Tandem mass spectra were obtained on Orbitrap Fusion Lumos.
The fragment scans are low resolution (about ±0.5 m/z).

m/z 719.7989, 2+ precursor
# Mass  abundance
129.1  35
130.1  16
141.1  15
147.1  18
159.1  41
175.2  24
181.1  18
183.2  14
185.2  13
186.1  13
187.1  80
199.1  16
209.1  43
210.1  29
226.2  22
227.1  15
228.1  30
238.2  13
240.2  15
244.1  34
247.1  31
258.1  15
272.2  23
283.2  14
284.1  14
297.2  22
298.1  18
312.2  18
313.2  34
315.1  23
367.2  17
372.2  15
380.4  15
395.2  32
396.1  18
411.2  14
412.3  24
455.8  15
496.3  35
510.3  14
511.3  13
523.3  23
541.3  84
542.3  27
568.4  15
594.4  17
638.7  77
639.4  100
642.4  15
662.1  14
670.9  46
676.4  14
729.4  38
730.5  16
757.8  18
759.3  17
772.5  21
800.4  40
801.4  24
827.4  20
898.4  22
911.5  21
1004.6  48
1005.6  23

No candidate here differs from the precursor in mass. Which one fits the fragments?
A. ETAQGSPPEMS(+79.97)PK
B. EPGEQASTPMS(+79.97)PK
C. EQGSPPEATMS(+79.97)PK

Answer: B, EPGEQASTPMS(+79.97)PK. Matching the b and y ions to the spectrum gives 5 for A, 10 for B and 6 for C.

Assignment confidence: probable
Could also be: EPGEQAST(+79.97)PMSPK (unlikely)
Peak identities (first sequence): {"y5": 639.4, "b5": 541.3, "prec-H3PO4^2": 670.9, "b2-H2O": 209.1, "b8": 800.4, "y7-H3PO4": 729.4, "y3-H3PO4": 313.2, "y2": 244.1, "b4-H2O": 395.2, "y4": 542.3, "b8 M+1": 801.4, "b5-H2O": 523.3, "y2-H2O": 226.2, "y8": 898.4, "a8": 772.5, "y7": 827.4, "y1": 147.1, "b6-H2O": 594.4, "y7-H3PO4 M+1": 730.5, "a2": 199.1, "y6-H3PO4": 642.4, "y3": 411.2}